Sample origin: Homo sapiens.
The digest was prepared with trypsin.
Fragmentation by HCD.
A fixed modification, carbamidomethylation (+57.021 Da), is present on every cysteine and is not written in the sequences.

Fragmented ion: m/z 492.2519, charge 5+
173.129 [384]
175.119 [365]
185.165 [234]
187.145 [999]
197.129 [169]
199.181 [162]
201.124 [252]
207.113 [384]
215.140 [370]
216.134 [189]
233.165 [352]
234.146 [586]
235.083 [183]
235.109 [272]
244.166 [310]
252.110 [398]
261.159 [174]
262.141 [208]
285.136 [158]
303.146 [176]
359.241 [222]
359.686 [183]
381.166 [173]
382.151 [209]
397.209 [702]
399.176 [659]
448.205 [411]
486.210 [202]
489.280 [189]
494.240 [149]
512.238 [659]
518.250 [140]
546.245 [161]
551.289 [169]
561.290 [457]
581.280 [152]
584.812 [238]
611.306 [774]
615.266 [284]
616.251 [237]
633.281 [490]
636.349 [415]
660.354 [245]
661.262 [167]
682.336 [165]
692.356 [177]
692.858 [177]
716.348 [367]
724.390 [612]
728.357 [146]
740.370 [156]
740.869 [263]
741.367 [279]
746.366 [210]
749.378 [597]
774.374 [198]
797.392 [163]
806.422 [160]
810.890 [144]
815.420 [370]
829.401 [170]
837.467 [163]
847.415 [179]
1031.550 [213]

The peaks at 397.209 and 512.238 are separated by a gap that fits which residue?
With a residue mass of 115.027, aspartate (D) matches the gap of 115.029.

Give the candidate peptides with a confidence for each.
FNHFSLTLNTNHGHILVDYSK - very high

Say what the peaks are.
173.129 → SL-CO internal
187.145 → LT-CO internal
197.129 → LT-H2O internal
201.124 → SL internal
207.113 → FS-CO internal
215.140 → LT internal
216.134 → y2-H2O
234.146 → y2
235.109 → FS internal
252.110 → NH internal
285.136 → HF internal
381.166 → b3-H2O
382.151 → b3-NH3
397.209 → y3
399.176 → b3
486.210 → NHFS internal
512.238 → y4
518.250 → a4
546.245 → b4
584.812 → y10^2
611.306 → y5
615.266 → b5-H2O
616.251 → b5-NH3
633.281 → b5
692.356 → y12^2
692.858 → y12^2 iso1
724.390 → y6
728.357 → b6-H2O
740.370 → y13-H2O^2
740.869 → y13-NH3^2
741.367 → y13-NH3^2 iso1
746.366 → b6
749.378 → y13^2
810.890 → b14^2
829.401 → b7-H2O
837.467 → y7
847.415 → b7
1031.550 → y9

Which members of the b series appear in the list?
b3, b4, b5, b6, b7 and b14.

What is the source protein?
Glucose-6-phosphate isomerase (GPI, P06744), residues 37 to 57.

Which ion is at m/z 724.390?
The peak at m/z 724.390 is y6: the last 6 residues (LVDYSK), charge 1+.